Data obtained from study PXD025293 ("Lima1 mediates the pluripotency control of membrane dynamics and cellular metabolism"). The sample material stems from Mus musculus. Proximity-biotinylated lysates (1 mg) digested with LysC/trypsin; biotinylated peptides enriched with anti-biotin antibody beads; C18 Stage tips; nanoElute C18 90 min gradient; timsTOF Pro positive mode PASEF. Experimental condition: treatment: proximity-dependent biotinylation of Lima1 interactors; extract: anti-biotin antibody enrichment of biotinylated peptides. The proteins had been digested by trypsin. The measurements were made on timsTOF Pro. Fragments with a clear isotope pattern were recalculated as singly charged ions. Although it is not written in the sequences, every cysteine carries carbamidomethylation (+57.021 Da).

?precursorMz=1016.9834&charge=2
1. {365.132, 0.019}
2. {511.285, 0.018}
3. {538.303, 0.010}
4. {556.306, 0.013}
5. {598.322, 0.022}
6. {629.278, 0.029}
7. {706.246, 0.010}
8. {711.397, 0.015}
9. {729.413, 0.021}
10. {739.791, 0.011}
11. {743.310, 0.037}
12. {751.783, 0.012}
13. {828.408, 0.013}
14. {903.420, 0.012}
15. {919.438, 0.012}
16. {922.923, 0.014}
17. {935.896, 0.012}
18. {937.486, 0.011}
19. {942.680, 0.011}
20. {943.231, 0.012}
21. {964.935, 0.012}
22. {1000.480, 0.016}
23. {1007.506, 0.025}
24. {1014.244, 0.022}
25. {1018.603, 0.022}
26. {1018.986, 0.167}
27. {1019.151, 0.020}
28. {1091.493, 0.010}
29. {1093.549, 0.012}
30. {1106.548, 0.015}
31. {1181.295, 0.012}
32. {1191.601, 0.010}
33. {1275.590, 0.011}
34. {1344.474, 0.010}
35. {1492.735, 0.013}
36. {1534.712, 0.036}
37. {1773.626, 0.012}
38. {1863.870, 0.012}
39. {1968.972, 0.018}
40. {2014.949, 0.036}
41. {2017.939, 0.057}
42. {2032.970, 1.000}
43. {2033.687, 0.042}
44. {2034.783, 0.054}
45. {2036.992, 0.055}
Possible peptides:
#1 LGGTSLSLSVM(ox)EVNSGM(ox)YR: 0.90
Elemental formula: C84H141N23O31S2 | Calculated monoisotopic mass: 2031.9605 Da | Mass error: -4.1 ppm | Intensity explained: 59% | Cleavages seen: 5 of 18 | Protein match: Heat shock 70 kDa protein 14 (Hspa14, Q99M31) | Position in protein: 198-216 | Taxon: Mus musculus | Measured neutral mass: 2031.952 Da | Residues whose order the peaks leave open: L1-G3, T4-L8, S9-E12, S15-R19
Peak annotations:
ion	m/z
y5	629.278
y6 +N	743.310
y16 2+	903.420
b8	729.413
b12	1191.601
y17-H2O 2+	922.923
b6-H2O	511.285
b7-H2O	598.322
b8-H2O	711.397
p	2032.970